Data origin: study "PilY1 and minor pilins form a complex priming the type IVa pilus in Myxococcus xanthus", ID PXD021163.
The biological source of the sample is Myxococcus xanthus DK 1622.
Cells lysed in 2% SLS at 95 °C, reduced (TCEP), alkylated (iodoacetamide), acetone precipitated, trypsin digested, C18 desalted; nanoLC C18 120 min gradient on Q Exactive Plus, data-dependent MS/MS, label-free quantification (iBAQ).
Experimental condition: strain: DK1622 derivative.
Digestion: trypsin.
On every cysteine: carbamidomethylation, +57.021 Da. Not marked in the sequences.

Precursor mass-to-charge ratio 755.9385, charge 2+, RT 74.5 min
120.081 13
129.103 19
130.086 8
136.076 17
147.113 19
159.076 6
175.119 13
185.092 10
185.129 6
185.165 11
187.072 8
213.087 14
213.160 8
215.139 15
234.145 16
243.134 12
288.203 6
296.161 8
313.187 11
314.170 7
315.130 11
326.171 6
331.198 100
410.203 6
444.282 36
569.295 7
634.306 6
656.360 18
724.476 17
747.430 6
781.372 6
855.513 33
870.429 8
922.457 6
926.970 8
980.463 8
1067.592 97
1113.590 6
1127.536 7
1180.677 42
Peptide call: RIEVLLMPDLPSK
Match probability: 0.99
Modifications: none; Chemical formula: C68H119N17O19S; Calculated mass: 1509.8589 Da; Error: +2.4 ppm; Explained intensity: 77%; Species: Myxococcus xanthus
Labelled peaks: 147.113 (y1); 234.145 (y2); 331.198 (y3); 444.282 (y4); 656.360 (y6); 724.476 (b6); 855.513 (b7); 1067.592 (b9); 1180.677 (b10); 129.103 (y1-H2O); 130.086 (y1-NH3); 313.187 (y3-H2O); 314.170 (y3-NH3); 747.430 (prec-NH3++); 185.092 (PS internal); 185.165 (VL-CO internal); 213.087 (PD internal); 213.160 (VL internal); 215.139 (IE-CO internal); 243.134 (IE internal); 326.171 (PDL internal)